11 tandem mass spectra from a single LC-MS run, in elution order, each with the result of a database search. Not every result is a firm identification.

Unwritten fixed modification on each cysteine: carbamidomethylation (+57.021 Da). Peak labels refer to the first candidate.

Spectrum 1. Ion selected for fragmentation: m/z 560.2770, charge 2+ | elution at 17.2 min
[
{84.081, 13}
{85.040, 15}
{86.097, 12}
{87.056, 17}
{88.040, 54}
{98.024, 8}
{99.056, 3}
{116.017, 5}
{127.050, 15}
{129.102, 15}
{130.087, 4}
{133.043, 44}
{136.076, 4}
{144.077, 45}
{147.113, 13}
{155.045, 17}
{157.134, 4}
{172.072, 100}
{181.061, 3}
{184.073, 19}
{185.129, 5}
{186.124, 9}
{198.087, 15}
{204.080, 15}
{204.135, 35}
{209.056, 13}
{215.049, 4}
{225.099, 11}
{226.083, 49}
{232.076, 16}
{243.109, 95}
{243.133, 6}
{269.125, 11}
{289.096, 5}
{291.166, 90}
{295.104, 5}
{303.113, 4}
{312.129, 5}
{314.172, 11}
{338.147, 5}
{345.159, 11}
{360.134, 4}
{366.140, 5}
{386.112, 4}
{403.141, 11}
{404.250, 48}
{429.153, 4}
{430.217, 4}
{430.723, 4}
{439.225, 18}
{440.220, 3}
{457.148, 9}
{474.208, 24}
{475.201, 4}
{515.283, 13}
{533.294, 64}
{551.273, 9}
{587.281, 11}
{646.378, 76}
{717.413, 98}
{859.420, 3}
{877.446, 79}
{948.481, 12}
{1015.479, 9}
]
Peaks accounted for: y1 = 147.113, y2 = 204.135, y3 = 291.166, y4 = 404.250, y5 = 533.294, y6 = 646.378, y7 = 717.413, y8 = 877.446, y8 2+ = 439.225, y9 = 948.481, b2 = 172.072, b3 = 243.109, b4 = 403.141, y1-H2O = 129.102, y1-NH3 = 130.087, y2-H2O = 186.124, y5-H2O = 515.283, y8-H2O 2+ = 430.217, b2-NH3 = 155.045, b3-H2O = 225.099, b3-NH3 = 226.083, b4-NH3 = 386.112, b5-NH3 = 457.148, a1 = 87.056, a2 = 144.077, prec-H2O 2+ = 551.273, int. AI-CO = 157.134, int. AI = 185.129, int. AC-CO = 204.080, int. AC = 232.076, int. IE = 243.133, int. GAC = 289.096, int. ACA = 303.113, int. AIE = 314.172, int. CAI = 345.159, int. GACA = 360.134, K-NH3 immonium = 84.081, L/I immonium = 86.097, C(cam) immonium = 133.043
Match: NGACAIEISGK
Match confidence: secure, 99%
Alternatives: none in contention

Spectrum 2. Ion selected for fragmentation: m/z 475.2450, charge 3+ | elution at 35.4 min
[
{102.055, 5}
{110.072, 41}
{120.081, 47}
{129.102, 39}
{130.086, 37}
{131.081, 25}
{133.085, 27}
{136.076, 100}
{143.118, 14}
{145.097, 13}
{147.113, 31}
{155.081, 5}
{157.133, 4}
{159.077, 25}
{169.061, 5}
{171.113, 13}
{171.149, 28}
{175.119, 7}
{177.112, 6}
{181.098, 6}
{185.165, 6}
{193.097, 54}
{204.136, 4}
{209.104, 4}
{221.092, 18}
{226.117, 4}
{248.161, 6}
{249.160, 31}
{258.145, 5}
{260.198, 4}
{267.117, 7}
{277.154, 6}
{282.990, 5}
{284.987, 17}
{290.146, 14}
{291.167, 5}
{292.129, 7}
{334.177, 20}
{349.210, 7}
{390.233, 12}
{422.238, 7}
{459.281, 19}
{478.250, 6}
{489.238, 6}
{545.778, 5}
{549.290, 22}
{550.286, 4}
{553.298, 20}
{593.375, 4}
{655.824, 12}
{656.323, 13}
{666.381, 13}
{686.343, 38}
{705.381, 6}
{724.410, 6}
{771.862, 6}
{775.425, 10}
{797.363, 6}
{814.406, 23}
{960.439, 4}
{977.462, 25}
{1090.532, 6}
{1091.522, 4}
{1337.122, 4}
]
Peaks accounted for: y1 = 147.113, y2 = 248.161, y3 = 349.210, y4 = 478.250, y5 = 549.290, y6 = 686.343, y7 = 814.406, y8 = 977.462, y8 2+ = 489.238, y9 = 1090.532, y9 2+ = 545.778, y11 2+ = 655.824, b2 = 171.113, b3 = 334.177, y1-H2O = 129.102, y1-NH3 = 130.086, y8-NH3 = 960.439, a2 = 143.118, int. GY-CO = 193.097, int. HA = 209.104, int. GY = 221.092, int. YL-CO = 249.160, int. YL = 277.154, int. YQ = 292.129, E immonium = 102.055, H immonium = 110.072, Y immonium = 136.076, y11 2+ iso1 = 656.323
Match: IGYLYQHAETTK
Match confidence: secure, 99%
Alternatives: none in contention

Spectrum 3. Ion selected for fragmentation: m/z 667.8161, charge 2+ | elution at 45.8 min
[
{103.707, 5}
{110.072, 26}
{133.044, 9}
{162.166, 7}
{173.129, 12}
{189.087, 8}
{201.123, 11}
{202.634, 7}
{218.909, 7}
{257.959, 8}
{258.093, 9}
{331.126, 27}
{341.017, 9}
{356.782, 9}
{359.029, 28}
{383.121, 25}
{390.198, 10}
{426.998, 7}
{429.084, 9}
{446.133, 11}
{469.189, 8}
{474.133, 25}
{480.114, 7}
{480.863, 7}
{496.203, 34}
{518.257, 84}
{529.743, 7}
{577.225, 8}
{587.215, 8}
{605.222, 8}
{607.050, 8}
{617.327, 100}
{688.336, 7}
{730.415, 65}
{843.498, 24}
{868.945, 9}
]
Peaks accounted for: y3 = 390.198, y5 = 518.257, y6 = 617.327, y7 = 730.415, y8 = 843.498, b5 = 605.222, b4-H2O = 474.133, b5-H2O = 587.215, a2 = 189.087, C(cam) immonium = 133.044
Match: ESDCLIVGANEK
Match confidence: probable, 90%
Alternatives: none in contention

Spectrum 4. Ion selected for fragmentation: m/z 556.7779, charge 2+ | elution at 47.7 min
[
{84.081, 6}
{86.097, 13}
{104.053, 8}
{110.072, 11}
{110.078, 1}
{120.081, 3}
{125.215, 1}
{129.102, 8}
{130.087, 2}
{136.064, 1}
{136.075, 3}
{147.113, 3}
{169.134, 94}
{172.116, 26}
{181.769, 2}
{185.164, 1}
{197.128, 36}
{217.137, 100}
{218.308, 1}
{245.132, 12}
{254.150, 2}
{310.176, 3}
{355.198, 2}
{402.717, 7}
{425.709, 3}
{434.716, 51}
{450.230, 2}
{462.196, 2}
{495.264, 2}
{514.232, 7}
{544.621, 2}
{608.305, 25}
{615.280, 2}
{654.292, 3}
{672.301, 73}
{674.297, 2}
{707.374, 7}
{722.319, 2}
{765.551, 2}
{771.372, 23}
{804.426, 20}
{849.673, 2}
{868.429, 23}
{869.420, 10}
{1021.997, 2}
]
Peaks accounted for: y1 = 147.113, y2 = 310.176, y4 = 514.232, y5 = 615.280, y6 = 672.301, y7 = 771.372, y8 = 868.429, y8 2+ = 434.716, b2 = 245.132, y1-H2O = 129.102, y1-NH3 = 130.087, y6-CH4SO = 608.305, y6-H2O = 654.292, y7-CH4SO = 707.374, y8-CH4SO = 804.426, y8-CH4SO 2+ = 402.717, y8-H2O 2+ = 425.709, a2 = 217.137, int. PV-CO = 169.134, int. PV = 197.128, int. PVG = 254.150, int. PVGT = 355.198, K-NH3 immonium = 84.081, L/I immonium = 86.097, M immonium = 104.053, Y immonium = 136.075
Match: MIPVGTGM[Oxidation]YK
Match confidence: secure, 99%
Alternatives: none in contention

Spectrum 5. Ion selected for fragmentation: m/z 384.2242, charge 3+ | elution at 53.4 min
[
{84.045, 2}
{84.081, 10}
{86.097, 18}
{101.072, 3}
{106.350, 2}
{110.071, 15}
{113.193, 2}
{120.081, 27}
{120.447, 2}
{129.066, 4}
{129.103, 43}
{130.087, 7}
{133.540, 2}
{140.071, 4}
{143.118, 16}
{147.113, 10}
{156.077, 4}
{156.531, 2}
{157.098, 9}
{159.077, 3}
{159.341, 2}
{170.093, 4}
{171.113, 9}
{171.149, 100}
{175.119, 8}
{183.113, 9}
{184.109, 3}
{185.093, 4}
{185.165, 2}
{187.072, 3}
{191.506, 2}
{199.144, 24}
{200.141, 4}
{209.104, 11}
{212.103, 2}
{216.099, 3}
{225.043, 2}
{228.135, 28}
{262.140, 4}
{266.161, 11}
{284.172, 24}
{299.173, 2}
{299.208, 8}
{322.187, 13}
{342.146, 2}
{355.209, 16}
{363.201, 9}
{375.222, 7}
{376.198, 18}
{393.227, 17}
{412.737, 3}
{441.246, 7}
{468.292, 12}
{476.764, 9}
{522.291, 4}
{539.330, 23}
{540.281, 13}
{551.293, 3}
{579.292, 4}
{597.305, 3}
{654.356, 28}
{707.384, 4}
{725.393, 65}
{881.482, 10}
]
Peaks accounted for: y1 = 147.113, y2 = 284.172, y3 = 355.209, y8 2+ = 476.764, b2 = 199.144, y1-H2O = 129.103, y1-NH3 = 130.087, y2-H2O = 266.161, b5-NH3 = 522.291, a2 = 171.149, E-H2O immonium = 84.045, K-NH3 immonium = 84.081, H immonium = 110.071
Match: VVPKDKEAHK
Match confidence: probable, 90%
Alternatives: none in contention

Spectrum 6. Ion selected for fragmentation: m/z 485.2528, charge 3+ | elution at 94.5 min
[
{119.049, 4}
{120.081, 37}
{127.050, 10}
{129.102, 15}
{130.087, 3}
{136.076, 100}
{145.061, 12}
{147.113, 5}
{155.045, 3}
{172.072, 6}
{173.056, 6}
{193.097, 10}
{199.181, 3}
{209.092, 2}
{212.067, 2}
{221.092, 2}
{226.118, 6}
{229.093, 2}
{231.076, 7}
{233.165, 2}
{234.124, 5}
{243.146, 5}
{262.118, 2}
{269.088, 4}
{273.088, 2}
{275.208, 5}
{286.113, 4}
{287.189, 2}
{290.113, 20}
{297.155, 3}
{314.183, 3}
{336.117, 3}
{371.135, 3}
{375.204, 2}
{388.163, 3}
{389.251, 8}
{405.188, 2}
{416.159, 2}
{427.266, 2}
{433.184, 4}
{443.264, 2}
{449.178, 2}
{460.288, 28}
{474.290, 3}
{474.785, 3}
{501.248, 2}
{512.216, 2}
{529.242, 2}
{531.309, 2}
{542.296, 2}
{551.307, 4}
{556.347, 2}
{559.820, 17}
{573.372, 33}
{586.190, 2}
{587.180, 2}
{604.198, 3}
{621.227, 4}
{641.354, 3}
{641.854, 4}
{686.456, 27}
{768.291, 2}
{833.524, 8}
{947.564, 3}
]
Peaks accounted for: y1 = 147.113, y2 = 275.208, y3 = 389.251, y4 = 460.288, y5 = 573.372, y5 2+ = 287.189, y6 = 686.456, y7 = 833.524, y8 = 947.564, y8 2+ = 474.290, y9 2+ = 531.309, y10 2+ = 559.820, y11 2+ = 641.354, b2 = 173.056, b3 = 336.117, b6 = 621.227, b7 = 768.291, y1-H2O = 129.102, y1-NH3 = 130.087, y4-NH3 = 443.264, y5-NH3 = 556.347, y10-NH3 2+ = 551.307, b2-H2O = 155.045, b6-NH3 = 604.198, a2 = 145.061, int. GN = 172.072, int. GY-CO = 193.097, int. GY = 221.092, int. NN = 229.093, int. NF-CO = 234.124, int. NK = 243.146, int. NF = 262.118, int. GNN = 286.113, int. ANK = 314.183, int. NFL = 375.204, int. IANK = 427.266, int. GNNF = 433.184, int. YGNN = 449.178, F immonium = 120.081, Y immonium = 136.076, y11 2+ iso1 = 641.854
Match: DGYGNNFLIANKK
Match confidence: secure, 99%
Alternatives: none in contention

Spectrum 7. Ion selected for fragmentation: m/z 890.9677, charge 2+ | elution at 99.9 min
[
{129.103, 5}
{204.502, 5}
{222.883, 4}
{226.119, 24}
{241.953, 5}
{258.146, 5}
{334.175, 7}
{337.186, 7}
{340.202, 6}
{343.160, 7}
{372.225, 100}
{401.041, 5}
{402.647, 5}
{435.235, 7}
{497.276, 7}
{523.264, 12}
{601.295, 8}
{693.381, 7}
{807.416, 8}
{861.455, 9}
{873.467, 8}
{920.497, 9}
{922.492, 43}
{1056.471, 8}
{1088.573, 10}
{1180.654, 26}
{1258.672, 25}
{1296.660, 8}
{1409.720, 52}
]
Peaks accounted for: y3 = 372.225, y5 = 601.295, y7 = 861.455, y9 = 1088.573, y11 = 1258.672, b5 = 523.264, b7 = 693.381, b8 = 807.416, b9 = 920.497, b11 = 1180.654, b13 = 1409.720, y1-H2O = 129.103, y2-NH3 = 258.146, int. PQ = 226.119, int. IND = 343.160
Match: AKGEHGLNIFINDPQK
Match confidence: probable, 90%
Alternatives: none in contention

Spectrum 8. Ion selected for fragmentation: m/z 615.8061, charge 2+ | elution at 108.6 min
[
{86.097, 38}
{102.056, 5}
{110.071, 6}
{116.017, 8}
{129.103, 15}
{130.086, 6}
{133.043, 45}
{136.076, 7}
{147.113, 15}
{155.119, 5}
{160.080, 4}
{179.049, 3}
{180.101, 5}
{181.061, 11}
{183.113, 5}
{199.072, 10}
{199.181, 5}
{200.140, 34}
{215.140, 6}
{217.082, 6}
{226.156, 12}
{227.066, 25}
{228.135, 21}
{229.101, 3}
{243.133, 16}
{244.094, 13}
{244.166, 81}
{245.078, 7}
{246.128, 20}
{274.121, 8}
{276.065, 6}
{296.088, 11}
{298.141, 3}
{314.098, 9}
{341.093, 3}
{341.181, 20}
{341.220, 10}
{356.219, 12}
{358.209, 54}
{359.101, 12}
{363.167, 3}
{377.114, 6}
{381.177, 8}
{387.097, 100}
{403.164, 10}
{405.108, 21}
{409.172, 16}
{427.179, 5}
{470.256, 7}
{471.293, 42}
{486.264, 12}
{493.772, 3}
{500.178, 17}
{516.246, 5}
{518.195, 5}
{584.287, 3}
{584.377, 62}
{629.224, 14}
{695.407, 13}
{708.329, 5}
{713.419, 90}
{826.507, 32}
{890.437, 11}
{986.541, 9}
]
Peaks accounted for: y1 = 147.113, y2 = 244.166, y3 = 358.209, y4 = 471.293, y5 = 584.377, y6 = 713.419, y7 = 826.507, y8 = 986.541, y8 2+ = 493.772, b2 = 245.078, b3 = 405.108, b4 = 518.195, y1-H2O = 129.103, y1-NH3 = 130.086, y2-H2O = 226.156, y3-NH3 = 341.181, y6-H2O = 695.407, b2-H2O = 227.066, b3-H2O = 387.097, b4-H2O = 500.178, b5-H2O = 629.224, a1 = 102.056, a2 = 217.082, a3 = 377.114, int. IN-CO = 200.140, int. LE-CO = 215.140, int. IN = 228.135, int. LE = 243.133, int. CL-CO = 246.128, int. CL = 274.121, int. DC = 276.065, int. IIN = 341.220, int. LEI = 356.219, int. CLE = 403.164, int. CLEI = 516.246, L/I immonium = 86.097, C(cam) immonium = 133.043
Match: EDCLEIINPK
Match confidence: secure, 99%
Alternatives: none in contention

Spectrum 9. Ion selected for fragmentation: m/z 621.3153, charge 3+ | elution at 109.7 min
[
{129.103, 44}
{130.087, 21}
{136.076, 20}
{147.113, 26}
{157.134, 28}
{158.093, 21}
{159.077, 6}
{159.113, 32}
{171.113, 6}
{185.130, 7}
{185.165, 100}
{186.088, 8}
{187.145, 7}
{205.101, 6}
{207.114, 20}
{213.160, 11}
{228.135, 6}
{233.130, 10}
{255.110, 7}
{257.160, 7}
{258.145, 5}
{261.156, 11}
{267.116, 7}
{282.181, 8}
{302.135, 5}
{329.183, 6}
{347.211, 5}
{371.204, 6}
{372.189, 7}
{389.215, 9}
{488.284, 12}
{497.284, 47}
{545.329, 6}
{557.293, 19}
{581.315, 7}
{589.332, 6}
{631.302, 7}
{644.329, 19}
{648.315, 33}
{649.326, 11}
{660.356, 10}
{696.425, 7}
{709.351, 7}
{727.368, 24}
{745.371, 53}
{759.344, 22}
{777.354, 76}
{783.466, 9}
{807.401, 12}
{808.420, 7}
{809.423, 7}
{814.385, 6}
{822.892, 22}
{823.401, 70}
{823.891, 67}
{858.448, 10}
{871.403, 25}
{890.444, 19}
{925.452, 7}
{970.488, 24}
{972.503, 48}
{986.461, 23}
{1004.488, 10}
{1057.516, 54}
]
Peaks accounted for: y1 = 147.113, y2 = 261.156, y3 = 389.215, y4 = 488.284, y5 = 648.315, y6 = 777.354, y7 = 890.444, y8 = 1004.488, b5 2+ = 258.145, b6 = 644.329, b7 = 745.371, b8 = 858.448, b9 = 972.503, y1-H2O = 129.103, y1-NH3 = 130.087, y3-H2O = 371.204, y3-NH3 = 372.189, y6-H2O = 759.344, y8-H2O = 986.461, b7-H2O = 727.368, int. TLN = 329.183
Match: KSEIGETLNIECVQNK
Match confidence: uncertain, 50%
Alternatives: KSELGETLNIECVQNK - uncertain, 50%
The I/L forms fit the peaks equally well.
Apparently also in the isolation window: NASFYDGEVLK (2+), giving b2 = 186.088, y5 = 545.329, y6 = 660.356, y8 = 970.488, y9 = 1057.516

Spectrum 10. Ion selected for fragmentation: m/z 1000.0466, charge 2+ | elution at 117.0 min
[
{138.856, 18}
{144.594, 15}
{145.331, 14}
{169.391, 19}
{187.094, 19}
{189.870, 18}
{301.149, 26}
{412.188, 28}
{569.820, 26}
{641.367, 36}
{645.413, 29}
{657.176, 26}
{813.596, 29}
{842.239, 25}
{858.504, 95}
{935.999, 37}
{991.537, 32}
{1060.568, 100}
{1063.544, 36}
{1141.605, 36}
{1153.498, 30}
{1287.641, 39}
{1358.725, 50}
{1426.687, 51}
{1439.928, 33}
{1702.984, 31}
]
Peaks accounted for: y7 = 858.504, y9 = 1060.568, y12 = 1358.725, y17 2+ = 935.999, b3 = 301.149, b6 = 641.367, b11 = 1141.605, b4-NH3 = 412.188, prec-NH3 2+ = 991.537
Match: KGDQVIAQVSDERLEIAK
Match confidence: probable, 90%
Alternatives: none in contention

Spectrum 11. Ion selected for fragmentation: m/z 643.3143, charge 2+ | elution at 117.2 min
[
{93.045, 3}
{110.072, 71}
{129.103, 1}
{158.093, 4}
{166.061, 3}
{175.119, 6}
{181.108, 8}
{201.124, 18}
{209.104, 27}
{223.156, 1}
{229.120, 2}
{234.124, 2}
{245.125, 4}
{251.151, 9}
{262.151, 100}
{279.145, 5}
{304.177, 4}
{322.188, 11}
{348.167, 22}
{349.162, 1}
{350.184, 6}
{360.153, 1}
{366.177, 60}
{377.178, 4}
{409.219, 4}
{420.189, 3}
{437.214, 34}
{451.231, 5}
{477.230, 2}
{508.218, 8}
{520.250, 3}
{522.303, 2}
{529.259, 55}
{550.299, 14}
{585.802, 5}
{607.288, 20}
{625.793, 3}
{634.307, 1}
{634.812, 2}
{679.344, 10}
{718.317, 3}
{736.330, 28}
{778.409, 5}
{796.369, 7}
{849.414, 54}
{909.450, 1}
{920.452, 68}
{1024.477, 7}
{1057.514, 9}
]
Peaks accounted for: y1 = 175.119, y2 = 262.151, y3 = 377.178, y4 = 508.218, y5 = 607.288, y6 = 736.330, y7 = 849.414, y8 = 920.452, y9 = 1057.514, y9 2+ = 529.259, y10 2+ = 585.802, b2 = 229.120, b3 = 366.177, b4 = 437.214, b5 = 550.299, b6 = 679.344, b7 = 778.409, b8 = 909.450, b9 = 1024.477, y1-NH3 = 158.093, y2-NH3 = 245.125, y3-NH3 = 360.153, y6-H2O = 718.317, y9-H2O 2+ = 520.250, b3-H2O = 348.167, a2 = 201.124, a4 = 409.219, a5 = 522.303, prec-H2O 2+ = 634.307, int. HA-CO = 181.108, int. HA = 209.104, int. IH-CO = 223.156, int. IH = 251.151, int. IHA = 322.188, int. HALE = 451.231, H immonium = 110.072
Match: DIHALEVMDSR
Match confidence: secure, 99%
Alternatives: none in contention

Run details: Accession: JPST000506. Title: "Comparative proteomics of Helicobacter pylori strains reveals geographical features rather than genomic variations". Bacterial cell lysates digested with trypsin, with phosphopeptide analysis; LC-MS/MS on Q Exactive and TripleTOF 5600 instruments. Sample details: organism: Helicobacter pylori. Proteins were subjected to digestion with trypsin.